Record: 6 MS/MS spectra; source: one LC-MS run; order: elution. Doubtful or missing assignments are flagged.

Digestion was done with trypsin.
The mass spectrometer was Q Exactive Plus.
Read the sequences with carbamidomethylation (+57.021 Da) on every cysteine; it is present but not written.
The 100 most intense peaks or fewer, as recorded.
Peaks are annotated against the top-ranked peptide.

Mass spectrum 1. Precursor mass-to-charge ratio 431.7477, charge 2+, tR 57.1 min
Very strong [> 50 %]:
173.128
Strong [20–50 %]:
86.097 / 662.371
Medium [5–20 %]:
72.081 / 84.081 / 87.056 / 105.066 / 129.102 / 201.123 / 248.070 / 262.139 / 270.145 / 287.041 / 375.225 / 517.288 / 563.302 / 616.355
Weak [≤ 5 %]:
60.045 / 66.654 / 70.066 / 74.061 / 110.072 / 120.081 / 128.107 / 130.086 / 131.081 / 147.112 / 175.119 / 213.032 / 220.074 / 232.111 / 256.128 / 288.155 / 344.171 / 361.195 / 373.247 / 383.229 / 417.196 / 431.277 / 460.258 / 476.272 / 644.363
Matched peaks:
y1: 147.112
y2: 262.139
y3: 375.225
y4: 476.272
y5: 563.302
y6: 662.371
b2: 201.123
y1-H2O: 129.102
y1-NH3: 130.086
y6-H2O: 644.363
a1: 60.045
a2: 173.128
int VST-H2O: 270.145
int VST: 288.155
int STID: 417.196
immonium V: 72.081
immonium T: 74.061
immonium K-NH3: 84.081
immonium L/I: 86.097
First choice: SIVSTIDK
Probability correct: 0.98
Next best: none
Formula: C37H67N9O14
Monoisotopic mass: 861.4807 Da
Precursor error: +0.1 ppm
Share of listed intensity explained: 71%
Cleavages seen: 6 of 7

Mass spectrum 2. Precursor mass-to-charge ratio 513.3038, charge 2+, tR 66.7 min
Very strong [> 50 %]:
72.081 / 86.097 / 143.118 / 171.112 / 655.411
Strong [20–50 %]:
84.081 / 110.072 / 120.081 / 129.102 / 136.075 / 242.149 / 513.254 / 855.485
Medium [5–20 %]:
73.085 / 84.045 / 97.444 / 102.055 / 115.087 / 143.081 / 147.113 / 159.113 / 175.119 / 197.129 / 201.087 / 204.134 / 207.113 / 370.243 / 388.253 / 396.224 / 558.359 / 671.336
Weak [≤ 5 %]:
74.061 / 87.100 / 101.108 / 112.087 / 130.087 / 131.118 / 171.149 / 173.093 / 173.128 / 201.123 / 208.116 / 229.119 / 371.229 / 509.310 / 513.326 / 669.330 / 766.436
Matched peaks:
y1: 147.113
y3: 388.253
y5: 558.359
y6: 655.411
y8: 855.485
b2: 171.112
b3: 242.149
y1-H2O: 129.102
y1-NH3: 130.087
y3-H2O: 370.243
y3-NH3: 371.229
y7-H2O: 766.436
a2: 143.118
int AE-CO: 173.093
int AE: 201.087
int PGIQ: 396.224
int PGIQL: 509.310
immonium V: 72.081
immonium E-H2O: 84.045
immonium K-NH3: 84.081
immonium L/I: 86.097
immonium K: 101.108
immonium E: 102.055
immonium V M+1: 73.085
immonium L/I M+1: 87.100
First choice: AVAEPGIQLK
Probability correct: 0.90
Next best: none
Formula: C46H80N12O14
Monoisotopic mass: 1024.5917 Da
Precursor error: +1.3 ppm
Share of listed intensity explained: 73%
Cleavages seen: 6 of 9

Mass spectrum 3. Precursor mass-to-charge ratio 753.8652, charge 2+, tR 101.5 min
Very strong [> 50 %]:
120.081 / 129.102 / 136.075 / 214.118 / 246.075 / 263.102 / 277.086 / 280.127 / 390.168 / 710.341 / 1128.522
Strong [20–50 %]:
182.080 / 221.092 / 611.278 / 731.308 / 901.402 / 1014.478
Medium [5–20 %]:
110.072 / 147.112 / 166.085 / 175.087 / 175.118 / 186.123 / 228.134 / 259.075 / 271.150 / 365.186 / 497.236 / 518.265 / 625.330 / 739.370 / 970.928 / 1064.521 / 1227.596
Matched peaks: no ion series assigned
First choice: no confident match

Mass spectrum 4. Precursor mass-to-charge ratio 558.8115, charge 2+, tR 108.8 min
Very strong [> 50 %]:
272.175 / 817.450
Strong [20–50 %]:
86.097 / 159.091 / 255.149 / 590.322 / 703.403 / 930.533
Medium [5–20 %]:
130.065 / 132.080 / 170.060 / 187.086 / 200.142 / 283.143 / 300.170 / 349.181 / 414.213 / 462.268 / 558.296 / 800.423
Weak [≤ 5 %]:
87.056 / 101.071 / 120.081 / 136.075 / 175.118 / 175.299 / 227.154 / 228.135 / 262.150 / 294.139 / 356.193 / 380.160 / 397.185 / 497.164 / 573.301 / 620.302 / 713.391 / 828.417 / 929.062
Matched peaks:
y1: 175.118
y2: 262.150
y3: 349.181
y4: 462.268
y5: 590.322
y6: 703.403
y7: 817.450
y8: 930.533
b2: 300.170
b3: 414.213
y5-NH3: 573.301
y7-NH3: 800.423
b3-NH3: 397.185
a2: 272.175
int LN: 228.135
int NIQ: 356.193
immonium L/I: 86.097
immonium N: 87.056
immonium Q: 101.071
immonium W: 159.091
First choice: WLNIQLSSR
Probability correct: 0.99
Next best: none
Formula: C50H81N15O14
Monoisotopic mass: 1115.6087 Da
Precursor error: -0.3 ppm
Share of listed intensity explained: 72%
Cleavages seen: 8 of 8

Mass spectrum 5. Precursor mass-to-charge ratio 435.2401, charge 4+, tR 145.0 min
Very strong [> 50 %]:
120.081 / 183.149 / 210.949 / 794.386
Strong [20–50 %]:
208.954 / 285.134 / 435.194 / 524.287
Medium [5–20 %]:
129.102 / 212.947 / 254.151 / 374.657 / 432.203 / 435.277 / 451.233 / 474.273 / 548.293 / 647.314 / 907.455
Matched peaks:
y5: 647.314
y6: 794.386
y7: 907.455
b4: 524.287
y1-H2O: 129.102
int FH: 285.134
int FHF: 432.203
immonium F: 120.081
First choice: TKFFPIPIFHFSEK
Probability correct: 0.90
Next best: none
Formula: C88H124N18O19
Monoisotopic mass: 1736.9290 Da
Precursor error: +1.3 ppm
Share of listed intensity explained: 47%
Cleavages seen: 4 of 13

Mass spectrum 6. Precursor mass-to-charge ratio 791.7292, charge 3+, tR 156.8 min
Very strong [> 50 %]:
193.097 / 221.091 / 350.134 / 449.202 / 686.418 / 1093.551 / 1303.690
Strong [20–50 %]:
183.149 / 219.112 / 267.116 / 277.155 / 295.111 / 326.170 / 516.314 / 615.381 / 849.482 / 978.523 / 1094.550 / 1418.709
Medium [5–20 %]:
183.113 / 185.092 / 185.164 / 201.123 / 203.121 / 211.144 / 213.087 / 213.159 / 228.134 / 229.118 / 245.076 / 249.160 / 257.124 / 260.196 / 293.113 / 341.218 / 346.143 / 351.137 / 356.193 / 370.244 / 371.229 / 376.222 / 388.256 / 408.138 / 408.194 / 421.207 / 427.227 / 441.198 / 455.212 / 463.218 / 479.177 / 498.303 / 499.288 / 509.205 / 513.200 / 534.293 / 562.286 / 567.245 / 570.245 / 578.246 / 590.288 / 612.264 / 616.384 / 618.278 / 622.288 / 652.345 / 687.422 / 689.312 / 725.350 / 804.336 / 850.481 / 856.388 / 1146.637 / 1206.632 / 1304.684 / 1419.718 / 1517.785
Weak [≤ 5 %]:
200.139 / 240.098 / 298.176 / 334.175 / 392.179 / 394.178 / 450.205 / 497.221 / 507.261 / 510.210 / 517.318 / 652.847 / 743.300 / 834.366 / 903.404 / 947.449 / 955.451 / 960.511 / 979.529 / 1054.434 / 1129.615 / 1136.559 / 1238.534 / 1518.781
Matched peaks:
y2: 260.196
y3: 388.256
y4: 516.314
y5: 615.381
y6: 686.418
y7: 849.482
y8: 978.523
y9: 1093.551
y10: 1206.632
y11: 1303.690
y11^2: 652.345
y12: 1418.709
y13: 1517.785
b2: 221.091
b3: 350.134
b4: 449.202
b5: 562.286
b6: 725.350
b7: 856.388
b8: 955.451
y3-H2O: 370.244
y3-NH3: 371.229
y4-H2O: 498.303
y4-NH3: 499.288
y8-H2O: 960.511
a2: 193.097
a4: 421.207
a5: 534.293
int PI-CO: 183.149
int DP-CO: 185.092
int VI-CO: 185.164
int VQ-CO: 200.139
int EV-CO: 201.123
int PI: 211.144
int DP: 213.087
int VI: 213.159
int VQ: 228.134
int EV: 229.118
int DE: 245.076
int IY-CO: 249.160
int QQ: 257.124
int YM-CO: 267.116
int IY: 277.155
int YE: 293.113
int YM: 295.111
int DPI: 326.170
int YAV: 334.175
int MVD: 346.143
int VQQ: 356.193
int VIY: 376.222
int YEV: 392.179
int YMV: 394.178
int DEY: 408.138
int IYM: 408.194
int AVQQ: 427.227
int DPID: 441.198
int PIDE: 455.212
int EYAV: 463.218
int DEYA: 479.177
int VIYM: 507.261
int YMVD: 509.205
int PIDEY: 618.278
int PIDEYA: 689.312
b3 M+1: 351.137
b4 M+1: 450.205
int YMVD M+1: 510.210
y4 M+1: 517.318
y5 M+1: 616.384
y11^2 M+1: 652.847
y6 M+1: 687.422
y7 M+1: 850.481
y8 M+1: 979.529
y9 M+1: 1094.550
y11 M+1: 1304.684
y12 M+1: 1419.718
y13 M+1: 1518.781
First choice: GYEVIYMVDPIDEYAVQQLK
Probability correct: 0.99
Next best: none
Formula: C109H165N23O34S
Monoisotopic mass: 2372.1610 Da
Precursor error: +2.0 ppm
Share of listed intensity explained: 89%
Cleavages seen: 17 of 19